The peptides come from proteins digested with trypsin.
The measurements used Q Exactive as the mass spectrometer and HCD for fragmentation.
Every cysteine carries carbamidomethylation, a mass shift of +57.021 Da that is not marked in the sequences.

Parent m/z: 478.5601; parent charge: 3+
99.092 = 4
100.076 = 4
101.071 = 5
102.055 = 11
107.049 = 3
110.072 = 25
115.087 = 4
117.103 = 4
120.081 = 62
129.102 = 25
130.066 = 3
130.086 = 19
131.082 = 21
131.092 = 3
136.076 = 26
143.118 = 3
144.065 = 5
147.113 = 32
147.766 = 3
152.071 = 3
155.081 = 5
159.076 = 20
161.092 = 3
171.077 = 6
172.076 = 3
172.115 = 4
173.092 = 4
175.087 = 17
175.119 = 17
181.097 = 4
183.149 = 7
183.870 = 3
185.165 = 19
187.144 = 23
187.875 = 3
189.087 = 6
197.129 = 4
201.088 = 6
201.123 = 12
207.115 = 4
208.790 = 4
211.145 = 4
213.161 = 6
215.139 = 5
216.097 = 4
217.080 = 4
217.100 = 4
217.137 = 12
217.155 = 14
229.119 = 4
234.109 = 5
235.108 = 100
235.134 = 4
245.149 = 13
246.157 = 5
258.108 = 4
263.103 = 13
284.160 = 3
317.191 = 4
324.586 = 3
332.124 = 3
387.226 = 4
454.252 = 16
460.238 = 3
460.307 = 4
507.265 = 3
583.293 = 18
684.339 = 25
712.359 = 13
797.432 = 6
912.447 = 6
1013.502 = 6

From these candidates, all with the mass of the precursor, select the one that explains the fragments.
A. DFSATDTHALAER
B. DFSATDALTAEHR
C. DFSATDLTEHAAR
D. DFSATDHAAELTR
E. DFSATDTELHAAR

C, namely DFSATDLTEHAAR. b and y ions that find a matching peak: 5 for A, 5 for B, 10 for C, 5 for D and 8 for E.

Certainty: 99%
Interpreted peaks: 175.119 = y1; 246.157 = y2; 317.191 = y3; 454.252 = y4; 583.293 = y5; 684.339 = y6; 797.432 = y7; 912.447 = y8; 1013.502 = y9; 263.103 = b2; 332.124 = b3-H2O; 235.108 = a2; 131.082 = internal SA-CO; 155.081 = internal AT-H2O; 159.076 = internal SA; 173.092 = internal AT; 187.144 = internal LT-CO; 189.087 = internal TD-CO; 197.129 = internal LT-H2O; 201.123 = internal DL-CO; 215.139 = internal LT; 217.080 = internal TD; 229.119 = internal DL; 102.055 = immonium E; 110.072 = immonium H; 120.081 = immonium F